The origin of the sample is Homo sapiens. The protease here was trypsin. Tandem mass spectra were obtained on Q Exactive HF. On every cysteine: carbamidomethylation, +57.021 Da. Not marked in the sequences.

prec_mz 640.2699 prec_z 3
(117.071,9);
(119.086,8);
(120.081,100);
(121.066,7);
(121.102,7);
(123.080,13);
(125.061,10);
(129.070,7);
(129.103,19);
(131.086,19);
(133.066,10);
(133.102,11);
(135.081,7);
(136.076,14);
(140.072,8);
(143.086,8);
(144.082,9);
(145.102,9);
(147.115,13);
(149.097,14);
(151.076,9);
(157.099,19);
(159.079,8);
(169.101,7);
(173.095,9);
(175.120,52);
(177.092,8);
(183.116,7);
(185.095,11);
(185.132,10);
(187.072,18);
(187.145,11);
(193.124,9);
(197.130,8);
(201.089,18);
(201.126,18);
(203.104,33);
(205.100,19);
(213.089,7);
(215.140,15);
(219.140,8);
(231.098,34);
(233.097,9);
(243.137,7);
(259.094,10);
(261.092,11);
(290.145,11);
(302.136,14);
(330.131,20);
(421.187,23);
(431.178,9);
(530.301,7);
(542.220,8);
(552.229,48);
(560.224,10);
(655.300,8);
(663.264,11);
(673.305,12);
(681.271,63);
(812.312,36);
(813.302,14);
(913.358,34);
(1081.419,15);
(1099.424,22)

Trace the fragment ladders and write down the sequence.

From precursor m/z 640.2699 and charge 3+, the neutral mass comes to 1917.788 Da.

y series, reading in from the C-terminus, initial value water plus a proton (19.018):
y1 175.120: +156.102 = R
y2 290.145: +115.025 = D
y3 421.187: +131.042 = M
y4 552.229: +131.042 = M
y5 681.271: +129.042 = E
y6 812.312: +131.041 = M
y7 913.358: +101.046 = T
y(n) 1099.424: +186.066 = a gap, perhaps W, or A + D, or E + G
From the final y ion to the whole peptide (MH+): 819.37 = an unresolved gap

We read the b series from the N-terminus, starting from a proton (1.007):
b2 231.098: +230.091 = a gap, perhaps E + T, or M + V
b3 302.136: +71.038 = A
b4 431.178: +129.042 = E
b5 560.224: +129.046 = E
b6 673.305: +113.081 = L/I

Between the cleavages of b 673.305 and y 1099.424, by the precursor mass: 147.07 = F

From these steps alone: [230.091]AEELF[186.066]TMEMMDR. Each L may be isoleucine.

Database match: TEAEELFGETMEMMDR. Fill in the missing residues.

230.091 = TE (calculated 230.090)
186.066 = GE (calculated 186.064)
Whole peptide: calculated 1917.779 Da, measured 1917.788.

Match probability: 99%
Assigned peaks: {"120.08": "immonium F", "159.08": "internal-GE-CO", "175.12": "y1", "187.07": "internal-GE", "201.09": "internal-EA", "203.10": "a2", "205.10": "internal-FG", "213.09": "b2-H2O", "231.10": "b2", "233.10": "internal-TM", "259.09": "internal-EE", "261.09": "internal-ME", "290.15": "y2", "302.14": "b3", "330.13": "internal-EAE", "421.19": "y3", "431.18": "b4", "552.23": "y4", "560.22": "b5", "655.30": "b6-H2O", "663.26": "y5-H2O", "673.31": "b6", "681.27": "y5", "812.31": "y6", "913.36": "y7", "1081.42": "y9-H2O", "1099.42": "y9"}